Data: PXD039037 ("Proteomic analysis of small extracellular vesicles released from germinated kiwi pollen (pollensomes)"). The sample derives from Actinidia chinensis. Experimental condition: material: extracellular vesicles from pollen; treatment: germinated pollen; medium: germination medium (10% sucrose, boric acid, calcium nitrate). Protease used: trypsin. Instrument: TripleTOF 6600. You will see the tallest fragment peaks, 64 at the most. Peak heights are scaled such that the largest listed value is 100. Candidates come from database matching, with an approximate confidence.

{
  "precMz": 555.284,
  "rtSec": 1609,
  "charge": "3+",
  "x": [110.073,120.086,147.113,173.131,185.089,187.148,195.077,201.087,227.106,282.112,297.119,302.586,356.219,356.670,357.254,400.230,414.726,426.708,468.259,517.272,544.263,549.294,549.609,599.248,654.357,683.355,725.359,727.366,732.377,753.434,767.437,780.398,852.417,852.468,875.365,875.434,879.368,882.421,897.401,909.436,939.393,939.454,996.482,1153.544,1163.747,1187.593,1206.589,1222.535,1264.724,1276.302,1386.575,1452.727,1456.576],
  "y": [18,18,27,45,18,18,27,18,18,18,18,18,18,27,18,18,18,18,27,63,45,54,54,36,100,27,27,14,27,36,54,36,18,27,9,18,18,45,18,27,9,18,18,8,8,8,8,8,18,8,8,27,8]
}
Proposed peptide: NPSGQDINALEQHIK [probable]
Chemical formula: C70H114N22O25
Calculated mass: 1662.8325 Da
Intensity explained: 33%
Cleavages seen: 6 of 14
Protein match: UDP-arabinopyranose mutase (CEY00_Acc18366, A0A2R6QHG4)
Residues: 112-126
Taxon: Actinidia chinensis
Residues the ladder does not order: N1-P2, G4-D6, I7-A9, E11-I14
Peak labels: {"imm. H": 110.073, "y1": 147.113, "b2-NH3": 195.077, "b3-NH3": 282.112, "y8-NH3^2+": 468.259, "p-NH3^3+": 549.609, "b6": 599.248, "y5": 654.357, "y12^2+": 683.355, "y6": 767.437, "b9": 897.401, "y13": 1452.727}